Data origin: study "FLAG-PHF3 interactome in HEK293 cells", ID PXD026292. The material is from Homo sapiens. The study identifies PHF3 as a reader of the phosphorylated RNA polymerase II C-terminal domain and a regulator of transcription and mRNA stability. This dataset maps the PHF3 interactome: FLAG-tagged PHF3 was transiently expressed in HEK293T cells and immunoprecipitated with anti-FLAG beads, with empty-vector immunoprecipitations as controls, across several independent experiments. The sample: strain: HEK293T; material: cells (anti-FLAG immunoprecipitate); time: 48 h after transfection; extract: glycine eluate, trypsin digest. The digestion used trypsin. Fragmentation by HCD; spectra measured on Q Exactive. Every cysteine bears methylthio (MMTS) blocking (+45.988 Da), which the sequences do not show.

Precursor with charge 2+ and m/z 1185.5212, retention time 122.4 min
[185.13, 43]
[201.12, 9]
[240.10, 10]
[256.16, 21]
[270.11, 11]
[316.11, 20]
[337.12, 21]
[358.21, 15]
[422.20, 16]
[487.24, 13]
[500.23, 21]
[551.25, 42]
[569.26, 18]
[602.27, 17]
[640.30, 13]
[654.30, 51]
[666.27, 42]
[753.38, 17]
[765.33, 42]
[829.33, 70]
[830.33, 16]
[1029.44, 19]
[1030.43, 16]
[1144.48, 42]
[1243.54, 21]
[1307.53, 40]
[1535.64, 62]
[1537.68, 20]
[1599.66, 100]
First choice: ALAEDATVYEYDSIYDEM(ox)QK (prob. 0.99)
Modifications: oxidation on M18; Intensity explained: 85%; Bond coverage: 11 of 19; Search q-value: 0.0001; Protein match: Nuclear speckle splicing regulatory protein 1 (NSRP1, Q9H0G5); Residues: 65-84; Taxon: Homo sapiens; Order not fixed by the main ion series: A1-L2, E4-D5, A6-V8, Y9-E10, S13-I14, M18-K20
Annotated peaks:
1599.66 y12
829.33 y6
1535.64 y12-CH4SO
654.30 b7-H2O
185.13 b2
1144.48 y9
765.33 y6-CH4SO
551.25 y4
666.27 y5
1307.53 y10
500.23 b5
256.16 b3
1243.54 y10-CH4SO
316.11 int(AED)
1029.44 y8
602.27 y5-CH4SO
753.38 b8-H2O
422.20 y3
358.21 y3-CH4SO
487.24 y4-CH4SO
201.12 int(TV)